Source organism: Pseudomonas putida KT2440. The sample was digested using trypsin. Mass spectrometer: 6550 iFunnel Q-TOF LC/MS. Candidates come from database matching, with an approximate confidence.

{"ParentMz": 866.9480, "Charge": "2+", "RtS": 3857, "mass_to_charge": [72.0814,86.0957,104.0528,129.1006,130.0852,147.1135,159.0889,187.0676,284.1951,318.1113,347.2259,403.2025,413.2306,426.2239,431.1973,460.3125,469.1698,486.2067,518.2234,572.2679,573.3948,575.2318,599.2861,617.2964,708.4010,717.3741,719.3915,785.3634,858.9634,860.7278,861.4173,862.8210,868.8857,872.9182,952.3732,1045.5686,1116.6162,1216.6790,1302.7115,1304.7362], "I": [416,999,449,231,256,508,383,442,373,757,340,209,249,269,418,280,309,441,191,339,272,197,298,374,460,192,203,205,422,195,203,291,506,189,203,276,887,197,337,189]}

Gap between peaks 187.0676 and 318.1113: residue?
The spacing comes out at 131.0437. That corresponds to methionine (M), residue mass 131.0405.

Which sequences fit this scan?
GEMLSVADVEEILSIK
Certainty: near certain, 99%
Also possible: none

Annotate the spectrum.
[(147.1135, "y1"), (347.2259, "y3"), (460.3125, "y4"), (573.3948, "y5"), (1045.5686, "y9"), (1116.6162, "y10"), (1302.7115, "y12"), (708.4010, "y13++"), (187.0676, "b2"), (318.1113, "b3"), (431.1973, "b4"), (518.2234, "b5"), (617.2964, "b6"), (129.1006, "y1-H2O"), (130.0852, "y1-NH3"), (599.2861, "b6-H2O"), (785.3634, "b8-H2O"), (403.2025, "a4"), (72.0814, "imm(V)"), (86.0957, "imm(L/I)"), (104.0528, "imm(M)")]